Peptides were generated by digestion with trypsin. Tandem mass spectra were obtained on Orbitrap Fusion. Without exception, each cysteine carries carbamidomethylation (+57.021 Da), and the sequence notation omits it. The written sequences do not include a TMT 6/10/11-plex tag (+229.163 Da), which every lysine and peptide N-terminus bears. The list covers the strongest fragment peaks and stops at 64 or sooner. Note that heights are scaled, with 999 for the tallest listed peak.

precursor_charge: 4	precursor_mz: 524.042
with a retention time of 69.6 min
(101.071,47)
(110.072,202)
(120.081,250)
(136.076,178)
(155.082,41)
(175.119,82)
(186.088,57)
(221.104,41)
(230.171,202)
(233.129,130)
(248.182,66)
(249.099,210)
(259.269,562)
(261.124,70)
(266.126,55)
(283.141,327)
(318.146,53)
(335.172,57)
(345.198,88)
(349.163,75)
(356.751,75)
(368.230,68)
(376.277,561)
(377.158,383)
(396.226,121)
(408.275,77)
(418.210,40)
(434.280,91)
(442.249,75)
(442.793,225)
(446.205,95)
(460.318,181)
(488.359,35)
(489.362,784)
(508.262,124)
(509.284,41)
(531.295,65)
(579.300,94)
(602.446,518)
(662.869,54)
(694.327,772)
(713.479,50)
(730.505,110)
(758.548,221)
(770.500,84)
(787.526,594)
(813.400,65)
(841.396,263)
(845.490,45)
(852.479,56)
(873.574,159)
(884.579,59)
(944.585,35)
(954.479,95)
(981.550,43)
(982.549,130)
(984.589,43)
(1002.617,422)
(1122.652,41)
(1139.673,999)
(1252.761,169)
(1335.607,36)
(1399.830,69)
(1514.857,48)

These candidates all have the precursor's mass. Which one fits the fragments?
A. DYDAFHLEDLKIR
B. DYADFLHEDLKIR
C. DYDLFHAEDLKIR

(B)
b and y ions matched to peaks: 11 for A, 15 for B and 7 for C.

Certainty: 99%
Identified fragments:
110.072 → Imm-H
120.081 → Imm-F
136.076 → Imm-Y
175.119 → y(1)
230.171 → tag ion
345.198 → b(1)
508.262 → b(2)
579.300 → b(3)
694.327 → b(4)
758.548 → y(4)
813.400 → a(5)
841.396 → b(5)
873.574 → y(5)
954.479 → b(6)
1002.617 → y(6)
1122.652 → y(7)-NH3
1139.673 → y(7)
1252.761 → y(8)
1335.607 → b(9)
1399.830 → y(9)
1514.857 → y(10)